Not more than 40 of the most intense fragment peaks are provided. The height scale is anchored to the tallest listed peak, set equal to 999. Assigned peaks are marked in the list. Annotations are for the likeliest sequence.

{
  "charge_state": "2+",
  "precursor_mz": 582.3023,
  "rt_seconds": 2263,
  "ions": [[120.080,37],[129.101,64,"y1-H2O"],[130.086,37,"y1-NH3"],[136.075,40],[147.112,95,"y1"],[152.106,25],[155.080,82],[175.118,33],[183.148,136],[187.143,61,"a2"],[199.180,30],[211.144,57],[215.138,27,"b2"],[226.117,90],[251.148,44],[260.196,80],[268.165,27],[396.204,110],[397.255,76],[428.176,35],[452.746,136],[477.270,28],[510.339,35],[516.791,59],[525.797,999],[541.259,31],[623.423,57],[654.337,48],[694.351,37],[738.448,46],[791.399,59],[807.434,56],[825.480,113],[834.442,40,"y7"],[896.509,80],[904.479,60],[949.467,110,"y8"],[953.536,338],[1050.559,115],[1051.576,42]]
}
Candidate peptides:
#1 LTDC[Carbamidomethyl]LDLSVK	fairly high
Modifications: carbamidomethylation on C4; Calculated mass: 1162.5904 Da; Precursor mass error: -0.3 ppm; Explained intensity: 12%; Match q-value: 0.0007; Source protein: Protein CLASP-2 (cls-2, P32744); Taxon: Caenorhabditis elegans; Residues the ladder does not order: L1-T2, C4-V9

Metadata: Derived from Caenorhabditis elegans. Recorded for this sample: material: embryos; treatment: heat stress (26 °C); extract: GFP-Trap immunoprecipitation. Protein cleavage by trypsin. These are HCD spectra acquired on Orbitrap Exploris 480.